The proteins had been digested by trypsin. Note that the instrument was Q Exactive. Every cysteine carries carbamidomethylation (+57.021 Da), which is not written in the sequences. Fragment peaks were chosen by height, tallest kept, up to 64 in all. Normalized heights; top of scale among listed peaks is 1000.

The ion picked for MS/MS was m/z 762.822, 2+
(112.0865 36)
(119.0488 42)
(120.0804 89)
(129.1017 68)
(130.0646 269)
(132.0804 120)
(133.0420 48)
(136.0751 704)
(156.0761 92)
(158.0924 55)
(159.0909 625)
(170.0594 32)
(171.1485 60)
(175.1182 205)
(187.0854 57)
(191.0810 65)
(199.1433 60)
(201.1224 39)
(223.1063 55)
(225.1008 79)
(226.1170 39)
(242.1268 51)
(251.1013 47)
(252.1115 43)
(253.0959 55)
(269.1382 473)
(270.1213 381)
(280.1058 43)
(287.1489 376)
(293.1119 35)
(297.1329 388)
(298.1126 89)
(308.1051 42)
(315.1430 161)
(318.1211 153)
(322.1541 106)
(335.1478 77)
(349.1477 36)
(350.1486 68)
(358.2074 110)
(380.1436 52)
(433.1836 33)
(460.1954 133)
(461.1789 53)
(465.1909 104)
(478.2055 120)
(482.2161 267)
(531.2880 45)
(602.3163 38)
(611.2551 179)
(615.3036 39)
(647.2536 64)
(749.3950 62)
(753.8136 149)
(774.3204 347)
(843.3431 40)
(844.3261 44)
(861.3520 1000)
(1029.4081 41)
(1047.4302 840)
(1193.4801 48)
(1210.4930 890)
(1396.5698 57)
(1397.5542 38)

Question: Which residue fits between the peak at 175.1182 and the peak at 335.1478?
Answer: A gap of 160.0296 fits cysteine (C) with carbamidomethylation, residue mass 160.0306.

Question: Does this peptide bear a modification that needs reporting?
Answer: None.

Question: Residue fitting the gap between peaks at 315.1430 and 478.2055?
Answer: Observed difference: 163.0625. Matching residue: tyrosine (Y). Residue mass: 163.0633.

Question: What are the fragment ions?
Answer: Imm-R-NH3 (112.0865), Imm-F (120.0804), Imm-C(cam) (133.0420), Imm-Y (136.0751), y1-NH3+ (158.0924), Imm-W (159.0909), y1+ (175.1182), internal SY-CO (223.1063), internal SY (251.1013), a2+ (287.1489), internal YE (293.1119), b2-H2O+ (297.1329), internal FC (308.1051), b2+ (315.1430), y2-NH3+ (318.1211), internal WY-CO (322.1541), y2+ (335.1478), internal WY (350.1486), internal SYE (380.1436), b3-H2O+ (460.1954), b3-NH3+ (461.1789), y3-NH3+ (465.1909), b3+ (478.2055), y3+ (482.2161), y4+ (611.2551), b4-NH3+ (647.2536), p-H2O++ (753.8136), y5+ (774.3204), y6-H2O+ (843.3431), y6-NH3+ (844.3261), y6+ (861.3520), y7+ (1047.4302), y8+ (1210.4930), y9+ (1396.5698)

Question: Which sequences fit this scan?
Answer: QWYWSYEFCR, probability 0.99

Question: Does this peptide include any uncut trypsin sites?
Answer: Missed cleavages: none.

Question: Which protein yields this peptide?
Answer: Cytochrome c oxidase subunit 2 (COII, Q00227), residues 104 to 113; number of other genes with the same peptide: 1.

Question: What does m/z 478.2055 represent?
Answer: The m/z 478.2055 peak is b3+, meaning the first 3 residues (QWY), charge 1+.

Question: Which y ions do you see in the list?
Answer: y1, y2, y3, y4, y5, y6, y7, y8 and y9.